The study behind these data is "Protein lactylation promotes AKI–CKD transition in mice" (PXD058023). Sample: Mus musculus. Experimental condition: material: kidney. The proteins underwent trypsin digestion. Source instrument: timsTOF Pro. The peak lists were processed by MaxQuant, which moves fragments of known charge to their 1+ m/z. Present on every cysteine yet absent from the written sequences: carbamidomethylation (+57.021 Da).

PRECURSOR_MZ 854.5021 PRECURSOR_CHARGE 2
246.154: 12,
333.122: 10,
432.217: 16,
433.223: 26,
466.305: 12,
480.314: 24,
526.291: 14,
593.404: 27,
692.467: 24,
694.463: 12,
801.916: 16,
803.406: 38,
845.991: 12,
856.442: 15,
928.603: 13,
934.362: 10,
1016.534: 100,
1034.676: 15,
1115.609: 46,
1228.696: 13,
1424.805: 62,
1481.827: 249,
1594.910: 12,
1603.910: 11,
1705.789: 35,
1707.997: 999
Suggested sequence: LLGPVLVK[hydroxyisobutyryl]QELGEAR (fairly high, 90%)
Mods: hydroxyisobutyrylation on K8
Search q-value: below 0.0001
From protein: Prefoldin subunit 6 (Pfdn6, Q03958)
Fragment annotation: 1708.00 precursor | 1481.83 y13 | 1016.53 y8 | 1424.81 y12 | 1115.61 y9 | 593.40 b6 | 480.31 b5 | 692.47 b7 | 432.22 y4 | 1034.68 b9 | 1228.70 y10 | 845.99 precursor-NH3++ | 246.15 y2 | 1594.91 y14